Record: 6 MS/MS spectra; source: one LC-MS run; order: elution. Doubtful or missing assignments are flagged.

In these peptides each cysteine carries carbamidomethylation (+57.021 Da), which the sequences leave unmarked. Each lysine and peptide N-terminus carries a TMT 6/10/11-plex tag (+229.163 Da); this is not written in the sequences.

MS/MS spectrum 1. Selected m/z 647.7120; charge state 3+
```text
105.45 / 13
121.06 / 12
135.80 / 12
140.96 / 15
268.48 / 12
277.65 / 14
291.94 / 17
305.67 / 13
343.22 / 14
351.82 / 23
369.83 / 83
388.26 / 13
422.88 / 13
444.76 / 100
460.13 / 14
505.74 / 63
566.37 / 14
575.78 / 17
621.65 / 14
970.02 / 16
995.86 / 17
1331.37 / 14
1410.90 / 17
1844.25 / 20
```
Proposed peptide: not identified

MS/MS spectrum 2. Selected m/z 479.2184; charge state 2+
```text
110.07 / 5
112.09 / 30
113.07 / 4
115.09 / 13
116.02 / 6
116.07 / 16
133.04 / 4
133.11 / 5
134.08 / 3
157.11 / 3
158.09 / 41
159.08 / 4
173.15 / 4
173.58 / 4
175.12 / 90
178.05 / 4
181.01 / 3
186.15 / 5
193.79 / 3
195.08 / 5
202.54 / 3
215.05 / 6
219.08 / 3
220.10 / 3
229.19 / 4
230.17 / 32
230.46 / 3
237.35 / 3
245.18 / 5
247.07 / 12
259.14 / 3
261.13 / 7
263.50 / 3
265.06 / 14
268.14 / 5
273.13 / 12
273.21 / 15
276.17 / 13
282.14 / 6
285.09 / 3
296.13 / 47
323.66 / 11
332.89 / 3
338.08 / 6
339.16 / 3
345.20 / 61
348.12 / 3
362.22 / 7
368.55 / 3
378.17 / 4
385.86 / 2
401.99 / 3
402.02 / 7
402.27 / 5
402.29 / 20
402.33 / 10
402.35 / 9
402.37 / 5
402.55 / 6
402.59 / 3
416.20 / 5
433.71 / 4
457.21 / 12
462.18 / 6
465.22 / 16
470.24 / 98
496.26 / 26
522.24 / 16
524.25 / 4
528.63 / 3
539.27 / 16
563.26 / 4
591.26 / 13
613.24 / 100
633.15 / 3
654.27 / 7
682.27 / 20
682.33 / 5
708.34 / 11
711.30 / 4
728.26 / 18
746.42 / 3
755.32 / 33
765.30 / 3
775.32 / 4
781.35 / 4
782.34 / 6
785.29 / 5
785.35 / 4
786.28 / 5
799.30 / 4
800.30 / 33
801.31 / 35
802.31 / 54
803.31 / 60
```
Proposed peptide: no confident match

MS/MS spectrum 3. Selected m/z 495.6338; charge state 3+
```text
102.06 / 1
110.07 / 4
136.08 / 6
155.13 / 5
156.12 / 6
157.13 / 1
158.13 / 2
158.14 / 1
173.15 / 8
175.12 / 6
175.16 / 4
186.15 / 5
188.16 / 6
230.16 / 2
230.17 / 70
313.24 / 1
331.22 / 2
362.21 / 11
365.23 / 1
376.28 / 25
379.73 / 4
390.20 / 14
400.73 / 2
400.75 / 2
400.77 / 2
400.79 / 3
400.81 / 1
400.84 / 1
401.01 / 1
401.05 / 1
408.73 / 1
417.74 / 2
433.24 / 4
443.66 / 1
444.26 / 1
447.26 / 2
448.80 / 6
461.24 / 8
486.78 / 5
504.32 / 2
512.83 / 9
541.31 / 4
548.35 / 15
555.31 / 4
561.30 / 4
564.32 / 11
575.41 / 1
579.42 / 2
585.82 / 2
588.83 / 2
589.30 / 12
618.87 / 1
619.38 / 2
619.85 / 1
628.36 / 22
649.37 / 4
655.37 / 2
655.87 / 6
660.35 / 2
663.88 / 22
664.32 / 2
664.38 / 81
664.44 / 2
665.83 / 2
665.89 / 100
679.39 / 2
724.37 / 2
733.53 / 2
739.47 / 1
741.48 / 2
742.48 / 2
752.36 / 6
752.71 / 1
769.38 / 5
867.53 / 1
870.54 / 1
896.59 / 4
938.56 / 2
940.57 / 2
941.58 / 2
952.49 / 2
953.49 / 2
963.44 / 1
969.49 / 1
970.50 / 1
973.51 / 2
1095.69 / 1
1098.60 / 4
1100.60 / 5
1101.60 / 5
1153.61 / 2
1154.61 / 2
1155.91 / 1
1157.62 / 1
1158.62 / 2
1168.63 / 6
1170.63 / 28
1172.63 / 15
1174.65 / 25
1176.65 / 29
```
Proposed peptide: unknown

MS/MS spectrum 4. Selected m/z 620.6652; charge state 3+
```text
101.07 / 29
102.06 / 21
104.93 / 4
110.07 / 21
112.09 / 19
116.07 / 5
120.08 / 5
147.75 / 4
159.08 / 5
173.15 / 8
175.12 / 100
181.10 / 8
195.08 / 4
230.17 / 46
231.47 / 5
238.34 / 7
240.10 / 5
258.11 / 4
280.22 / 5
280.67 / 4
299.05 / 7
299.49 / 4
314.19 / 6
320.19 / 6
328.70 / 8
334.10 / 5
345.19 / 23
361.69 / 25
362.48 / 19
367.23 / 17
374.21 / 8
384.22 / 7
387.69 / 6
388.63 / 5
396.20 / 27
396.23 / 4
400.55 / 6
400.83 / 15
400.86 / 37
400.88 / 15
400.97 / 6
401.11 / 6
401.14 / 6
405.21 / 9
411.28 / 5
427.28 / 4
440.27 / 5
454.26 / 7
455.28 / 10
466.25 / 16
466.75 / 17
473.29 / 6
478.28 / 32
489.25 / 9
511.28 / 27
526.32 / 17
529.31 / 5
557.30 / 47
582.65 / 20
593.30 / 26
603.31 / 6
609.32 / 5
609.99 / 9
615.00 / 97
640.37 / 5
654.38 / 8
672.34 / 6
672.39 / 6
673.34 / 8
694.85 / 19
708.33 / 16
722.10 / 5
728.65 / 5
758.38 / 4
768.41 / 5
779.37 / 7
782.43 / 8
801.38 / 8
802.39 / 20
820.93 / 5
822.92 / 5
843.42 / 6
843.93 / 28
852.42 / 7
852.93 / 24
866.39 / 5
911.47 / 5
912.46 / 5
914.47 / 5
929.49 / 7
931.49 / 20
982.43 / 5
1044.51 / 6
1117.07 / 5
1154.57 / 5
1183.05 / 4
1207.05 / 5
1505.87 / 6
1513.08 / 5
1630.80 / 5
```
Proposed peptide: none found

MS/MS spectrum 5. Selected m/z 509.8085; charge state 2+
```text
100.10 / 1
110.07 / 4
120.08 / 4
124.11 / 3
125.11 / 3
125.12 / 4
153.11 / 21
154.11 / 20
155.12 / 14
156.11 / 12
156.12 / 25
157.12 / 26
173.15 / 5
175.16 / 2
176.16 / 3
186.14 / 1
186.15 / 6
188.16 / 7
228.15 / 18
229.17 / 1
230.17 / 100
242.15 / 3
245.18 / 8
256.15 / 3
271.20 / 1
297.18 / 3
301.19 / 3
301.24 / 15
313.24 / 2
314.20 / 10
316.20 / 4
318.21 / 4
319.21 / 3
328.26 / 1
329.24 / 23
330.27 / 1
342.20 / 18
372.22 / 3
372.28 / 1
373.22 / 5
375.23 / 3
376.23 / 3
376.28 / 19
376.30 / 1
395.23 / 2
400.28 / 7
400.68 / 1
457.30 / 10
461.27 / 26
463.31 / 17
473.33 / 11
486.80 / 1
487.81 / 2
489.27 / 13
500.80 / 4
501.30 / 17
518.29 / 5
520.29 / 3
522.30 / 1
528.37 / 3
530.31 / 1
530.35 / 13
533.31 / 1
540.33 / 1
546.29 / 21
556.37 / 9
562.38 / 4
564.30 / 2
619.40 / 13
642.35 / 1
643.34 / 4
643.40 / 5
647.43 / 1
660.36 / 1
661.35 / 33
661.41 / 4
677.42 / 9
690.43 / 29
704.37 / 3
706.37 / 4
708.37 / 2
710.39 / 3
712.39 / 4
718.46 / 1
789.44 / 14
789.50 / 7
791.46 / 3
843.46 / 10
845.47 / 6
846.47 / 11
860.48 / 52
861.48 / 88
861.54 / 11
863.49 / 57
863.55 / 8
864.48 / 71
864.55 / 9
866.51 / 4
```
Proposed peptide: not identified

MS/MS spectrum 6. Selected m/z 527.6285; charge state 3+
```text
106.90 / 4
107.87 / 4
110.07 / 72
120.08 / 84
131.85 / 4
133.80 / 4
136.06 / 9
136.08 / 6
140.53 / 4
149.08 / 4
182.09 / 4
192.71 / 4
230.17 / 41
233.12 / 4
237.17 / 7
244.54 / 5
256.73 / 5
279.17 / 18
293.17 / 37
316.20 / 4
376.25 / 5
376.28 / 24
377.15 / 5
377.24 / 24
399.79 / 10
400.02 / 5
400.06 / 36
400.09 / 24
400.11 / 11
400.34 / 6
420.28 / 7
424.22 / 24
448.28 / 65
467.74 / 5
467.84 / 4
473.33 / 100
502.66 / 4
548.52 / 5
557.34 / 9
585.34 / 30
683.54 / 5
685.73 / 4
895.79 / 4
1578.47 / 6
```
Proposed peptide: no confident match

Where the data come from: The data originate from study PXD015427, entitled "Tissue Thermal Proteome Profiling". The sample under study is from Rattus norvegicus. Digestion was done with trypsin. These are HCD spectra acquired on Q Exactive.